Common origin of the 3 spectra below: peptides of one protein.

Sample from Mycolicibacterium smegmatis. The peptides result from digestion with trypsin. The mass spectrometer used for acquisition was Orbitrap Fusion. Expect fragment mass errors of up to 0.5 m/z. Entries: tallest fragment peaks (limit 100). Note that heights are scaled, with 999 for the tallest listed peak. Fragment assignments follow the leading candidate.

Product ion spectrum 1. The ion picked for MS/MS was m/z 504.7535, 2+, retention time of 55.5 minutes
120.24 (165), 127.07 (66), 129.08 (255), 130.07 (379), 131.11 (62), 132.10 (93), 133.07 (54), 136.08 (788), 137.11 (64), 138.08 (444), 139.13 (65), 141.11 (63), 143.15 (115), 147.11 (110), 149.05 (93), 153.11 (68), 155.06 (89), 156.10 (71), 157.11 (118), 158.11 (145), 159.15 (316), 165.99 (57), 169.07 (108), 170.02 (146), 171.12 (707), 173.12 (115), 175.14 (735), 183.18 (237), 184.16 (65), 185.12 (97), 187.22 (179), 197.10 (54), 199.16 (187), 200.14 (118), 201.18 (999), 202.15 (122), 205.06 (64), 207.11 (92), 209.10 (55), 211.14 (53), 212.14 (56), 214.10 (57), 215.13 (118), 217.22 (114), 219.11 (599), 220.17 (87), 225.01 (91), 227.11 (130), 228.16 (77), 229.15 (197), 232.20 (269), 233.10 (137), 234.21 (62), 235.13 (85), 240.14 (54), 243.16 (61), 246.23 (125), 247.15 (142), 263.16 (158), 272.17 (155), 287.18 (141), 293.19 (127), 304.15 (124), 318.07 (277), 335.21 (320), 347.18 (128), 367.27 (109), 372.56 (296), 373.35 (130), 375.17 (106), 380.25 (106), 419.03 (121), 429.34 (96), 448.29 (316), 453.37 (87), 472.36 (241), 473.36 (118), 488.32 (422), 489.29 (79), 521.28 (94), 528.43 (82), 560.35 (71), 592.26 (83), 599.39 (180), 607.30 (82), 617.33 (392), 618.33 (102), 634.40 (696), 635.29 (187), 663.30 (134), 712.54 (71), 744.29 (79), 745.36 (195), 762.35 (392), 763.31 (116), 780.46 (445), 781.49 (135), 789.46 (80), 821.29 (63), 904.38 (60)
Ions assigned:
ion	m/z
a2	201.18
imm. Y	136.08
y1	175.14
y6	780.46
y4	488.32
y5	617.33
b2	229.15
y5-H2O	599.39
y1-NH3	158.11
y2-NH3	287.18
y6 13C	781.49
y2	304.15
y1-H2O	157.11
y5 13C	618.33
b4	521.28
b5	592.26
y4 13C	489.29
b2-NH3	212.14
b2-H2O	211.14
Putative peptide: DLYEAIER 0.99

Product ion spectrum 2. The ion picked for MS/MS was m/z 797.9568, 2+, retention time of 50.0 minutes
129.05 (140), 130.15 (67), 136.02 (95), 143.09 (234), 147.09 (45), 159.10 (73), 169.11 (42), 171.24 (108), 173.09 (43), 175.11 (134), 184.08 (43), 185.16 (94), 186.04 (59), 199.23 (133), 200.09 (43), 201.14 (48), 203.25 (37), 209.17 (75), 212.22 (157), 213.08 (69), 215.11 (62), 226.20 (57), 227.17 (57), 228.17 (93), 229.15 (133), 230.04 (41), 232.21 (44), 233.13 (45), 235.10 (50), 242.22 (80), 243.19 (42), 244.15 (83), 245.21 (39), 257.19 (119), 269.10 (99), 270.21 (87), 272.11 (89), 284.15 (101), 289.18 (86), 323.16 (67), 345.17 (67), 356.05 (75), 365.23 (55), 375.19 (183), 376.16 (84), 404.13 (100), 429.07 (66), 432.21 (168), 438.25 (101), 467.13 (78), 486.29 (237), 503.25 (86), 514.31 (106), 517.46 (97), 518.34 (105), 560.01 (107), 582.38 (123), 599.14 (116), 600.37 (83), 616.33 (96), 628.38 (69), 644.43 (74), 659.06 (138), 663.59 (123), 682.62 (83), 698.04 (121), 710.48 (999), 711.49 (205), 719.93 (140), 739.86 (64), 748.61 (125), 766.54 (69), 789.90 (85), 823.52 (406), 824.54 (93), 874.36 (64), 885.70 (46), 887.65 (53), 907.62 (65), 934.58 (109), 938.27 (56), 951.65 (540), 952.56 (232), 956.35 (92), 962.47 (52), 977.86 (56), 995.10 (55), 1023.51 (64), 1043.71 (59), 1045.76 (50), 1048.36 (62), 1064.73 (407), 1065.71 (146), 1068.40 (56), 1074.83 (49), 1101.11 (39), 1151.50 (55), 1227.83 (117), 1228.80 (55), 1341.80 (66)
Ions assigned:
ion	m/z
y6	710.48
y8	951.65
y9	1064.73
y7	823.52
y8 13C	952.56
y6 13C	711.49
y9 13C	1065.71
y12++	719.93
y13++	748.61
y10	1227.83
y8-NH3	934.58
b5-NH3 or y4	514.31
a6	616.33
imm. Y	136.02
y7 13C	824.54
a5	503.25
y2	244.15
b6	644.43
y11	1341.80
y10 13C	1228.80
y1	147.09
Putative peptide: VGPNYLQLPVNRPK 0.99

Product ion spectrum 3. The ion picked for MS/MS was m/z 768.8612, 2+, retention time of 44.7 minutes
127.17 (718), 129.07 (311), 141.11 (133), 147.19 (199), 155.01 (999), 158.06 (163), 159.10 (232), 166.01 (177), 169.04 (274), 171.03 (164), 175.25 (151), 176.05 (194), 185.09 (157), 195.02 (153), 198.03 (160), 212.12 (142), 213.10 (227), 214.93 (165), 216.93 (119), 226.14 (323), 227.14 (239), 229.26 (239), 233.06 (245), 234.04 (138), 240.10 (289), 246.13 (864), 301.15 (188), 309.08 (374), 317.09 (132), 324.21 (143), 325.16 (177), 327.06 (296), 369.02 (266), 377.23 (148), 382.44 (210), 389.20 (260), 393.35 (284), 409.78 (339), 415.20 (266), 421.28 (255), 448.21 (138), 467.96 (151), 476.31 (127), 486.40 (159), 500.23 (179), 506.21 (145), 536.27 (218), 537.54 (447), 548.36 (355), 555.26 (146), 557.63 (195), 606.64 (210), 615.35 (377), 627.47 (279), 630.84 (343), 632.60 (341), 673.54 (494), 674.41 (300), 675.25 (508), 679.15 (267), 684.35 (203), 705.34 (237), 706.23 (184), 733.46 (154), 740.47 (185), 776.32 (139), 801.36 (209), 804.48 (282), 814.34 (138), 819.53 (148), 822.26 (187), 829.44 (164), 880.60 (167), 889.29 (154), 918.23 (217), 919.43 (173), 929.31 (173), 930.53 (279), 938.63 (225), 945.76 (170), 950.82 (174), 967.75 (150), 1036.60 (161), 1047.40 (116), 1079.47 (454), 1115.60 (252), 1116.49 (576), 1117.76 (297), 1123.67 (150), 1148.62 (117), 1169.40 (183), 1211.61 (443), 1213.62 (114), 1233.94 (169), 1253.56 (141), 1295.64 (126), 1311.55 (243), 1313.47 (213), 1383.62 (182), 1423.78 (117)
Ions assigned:
ion	m/z
b2	155.01
a2	127.17
y5	673.54
y8	1079.47
b4-H2O	309.08
b3	226.14
y1-H2O	129.07
b4	327.06
y3	389.20
y10	1311.55
y4	536.27
y1	147.19
y12++	740.47
a3	198.03
b10	1148.62
Putative peptide: GPATMENYHFLEK 0.99

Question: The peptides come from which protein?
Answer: catalase (MSMEI_6071, I7GAC8).

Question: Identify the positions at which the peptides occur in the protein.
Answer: GPATMENYHFLEK (39-51), DLYEAIER (260-267), VGPNYLQLPVNRPK (362-375).

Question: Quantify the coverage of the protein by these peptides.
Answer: The sequence coverage is 35 of 553 residues, equal to 6%.